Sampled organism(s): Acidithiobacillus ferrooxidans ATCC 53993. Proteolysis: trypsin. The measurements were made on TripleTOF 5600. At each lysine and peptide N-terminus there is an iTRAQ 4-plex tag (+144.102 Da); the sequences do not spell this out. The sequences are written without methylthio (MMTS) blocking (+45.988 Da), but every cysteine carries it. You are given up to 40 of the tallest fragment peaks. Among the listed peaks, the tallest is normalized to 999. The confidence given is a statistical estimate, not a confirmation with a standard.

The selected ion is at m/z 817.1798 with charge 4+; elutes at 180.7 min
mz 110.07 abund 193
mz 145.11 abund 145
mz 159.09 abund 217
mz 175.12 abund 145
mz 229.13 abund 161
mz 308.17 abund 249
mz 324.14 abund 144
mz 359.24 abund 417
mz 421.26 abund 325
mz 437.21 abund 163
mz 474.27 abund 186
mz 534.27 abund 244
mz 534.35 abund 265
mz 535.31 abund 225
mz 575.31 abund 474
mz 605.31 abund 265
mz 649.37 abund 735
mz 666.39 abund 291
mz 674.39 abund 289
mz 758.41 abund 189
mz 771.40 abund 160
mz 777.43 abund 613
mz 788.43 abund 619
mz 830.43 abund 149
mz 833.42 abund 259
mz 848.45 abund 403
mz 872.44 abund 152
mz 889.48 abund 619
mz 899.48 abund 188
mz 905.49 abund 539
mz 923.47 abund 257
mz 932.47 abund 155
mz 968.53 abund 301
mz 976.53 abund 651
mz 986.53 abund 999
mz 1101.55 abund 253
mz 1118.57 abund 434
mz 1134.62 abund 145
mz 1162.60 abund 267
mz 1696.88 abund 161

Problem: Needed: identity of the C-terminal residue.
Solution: Arginine, symbol R.

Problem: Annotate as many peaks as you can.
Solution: {"110.07": "H immonium", "145.11": "intact tag", "159.09": "W immonium", "175.12": "y1+", "229.13": "y2-NH3+", "308.17": "b1+", "359.24": "y3+", "421.26": "b2+", "437.21": "internal-ALHD", "474.27": "y4+", "534.27": "internal-PALHD", "534.35": "b3+", "575.31": "y5+", "605.31": "internal-PALHDA", "649.37": "b4+", "674.39": "y6+", "771.40": "y7-NH3+", "777.43": "b5+", "788.43": "y7+", "830.43": "y24+++", "848.45": "b6+", "872.44": "y8-NH3+", "889.48": "y8+", "905.49": "b7+", "968.53": "y9-H2O+", "976.53": "b8+", "986.53": "y9+", "1101.55": "y10+", "1162.60": "b9+"}

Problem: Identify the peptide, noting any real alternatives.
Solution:
#1 YLLDQAGAWPALHDALDGLDPTNVTDLAR (0.99)